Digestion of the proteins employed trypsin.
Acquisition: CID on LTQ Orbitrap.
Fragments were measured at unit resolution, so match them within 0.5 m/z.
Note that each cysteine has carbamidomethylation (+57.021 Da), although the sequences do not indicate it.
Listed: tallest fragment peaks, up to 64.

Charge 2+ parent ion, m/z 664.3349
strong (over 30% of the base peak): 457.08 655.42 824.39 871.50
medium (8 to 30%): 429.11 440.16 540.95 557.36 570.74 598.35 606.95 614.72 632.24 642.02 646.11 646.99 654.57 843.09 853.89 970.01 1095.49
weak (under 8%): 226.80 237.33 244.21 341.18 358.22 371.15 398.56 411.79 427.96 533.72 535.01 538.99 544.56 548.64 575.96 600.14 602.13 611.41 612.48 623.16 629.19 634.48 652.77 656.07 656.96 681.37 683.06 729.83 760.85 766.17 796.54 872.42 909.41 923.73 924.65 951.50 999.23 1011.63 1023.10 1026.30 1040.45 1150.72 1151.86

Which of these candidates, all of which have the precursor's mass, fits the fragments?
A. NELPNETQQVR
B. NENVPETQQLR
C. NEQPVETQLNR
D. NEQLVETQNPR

B, sequence NENVPETQQLR. Compare the matched b and y ions: 3 for A, 8 for B, 3 for C and 3 for D.

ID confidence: very strong
Peak labels: 871.50 = y7 | 457.08 = b4 | 655.42 = precursor-H2O++ | 598.35 = y10-H2O++ | 429.11 = a4 | 440.16 = b4-NH3 | 683.06 = b6 | 766.17 = b7-H2O | 872.42 = y7 13C | 358.22 = b3 | 1040.45 = b9 | 341.18 = b3-NH3